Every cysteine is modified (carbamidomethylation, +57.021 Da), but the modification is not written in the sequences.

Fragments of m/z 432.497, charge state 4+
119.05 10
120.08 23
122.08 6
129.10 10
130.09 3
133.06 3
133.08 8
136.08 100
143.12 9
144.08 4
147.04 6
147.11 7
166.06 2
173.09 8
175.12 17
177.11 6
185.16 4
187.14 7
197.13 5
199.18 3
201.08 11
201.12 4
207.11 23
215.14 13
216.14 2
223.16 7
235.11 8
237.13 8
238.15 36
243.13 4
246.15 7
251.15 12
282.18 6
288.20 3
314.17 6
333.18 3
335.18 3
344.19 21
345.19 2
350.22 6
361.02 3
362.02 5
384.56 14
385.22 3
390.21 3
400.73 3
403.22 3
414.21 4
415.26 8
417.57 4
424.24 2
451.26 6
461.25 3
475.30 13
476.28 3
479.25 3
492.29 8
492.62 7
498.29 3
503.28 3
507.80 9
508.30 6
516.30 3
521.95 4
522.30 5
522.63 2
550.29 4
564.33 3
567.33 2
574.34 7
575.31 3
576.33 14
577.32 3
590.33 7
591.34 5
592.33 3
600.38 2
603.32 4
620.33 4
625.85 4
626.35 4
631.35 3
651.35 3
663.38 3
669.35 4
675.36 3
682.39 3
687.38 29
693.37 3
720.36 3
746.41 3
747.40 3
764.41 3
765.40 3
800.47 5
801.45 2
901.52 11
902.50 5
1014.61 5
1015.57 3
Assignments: y1 +R (175.12), y4 +GTK[+14.0157] (475.30), y4^2 (238.15), y5 +D (590.33), y6 +P (687.38), y6^2 (344.19), y7 +L (800.47), y8 +T (901.52), y8^2 (451.26), y9 +L (1014.61), y9^2 (507.80), y10^2 +H (576.33), y10^3 (384.56), y13^3 +EIV (498.29), b2 +YA (235.11), y10-H2O^2 (567.33), a2 (207.11), internal LT-H2O (197.13), internal LT (215.14), internal HL-CO (223.16), internal VH (237.13), internal HL (251.15), internal AEI (314.17), internal IVH (350.22), immonium Y (136.08)
Interpretation: YAEIVHLTLPDGTK[+14.0157]R
Match probability: 85%
Lower-ranked matches: none found
Modifications: methylation on K14
Molecular formula: C78H127N21O23
Monoisotopic mass: 1725.9414 Da
Share of listed intensity explained: 52%
Bonds covered: 9 of 14
Protein's organism: Homo sapiens
Neutral mass: 1725.959 Da

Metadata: Organism(s): Homo sapiens. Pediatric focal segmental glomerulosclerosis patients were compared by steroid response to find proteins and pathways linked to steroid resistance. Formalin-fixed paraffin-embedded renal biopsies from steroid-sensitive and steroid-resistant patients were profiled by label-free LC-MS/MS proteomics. FFPE sections deparaffinized (xylene, ethanol series), lysed/reduced/alkylated at 99°C, trypsin digested, C18 desalted; EASY-nLC 1200 C18 75 min gradient on Q Exactive HF-X, DDA, HCD. Sample conditions: material: kidney biopsy, formalin-fixed paraffin-embedded; clinical group: focal segmental glomerulosclerosis (children). Proteins were digested with trypsin. Spectra were acquired by HCD fragmentation.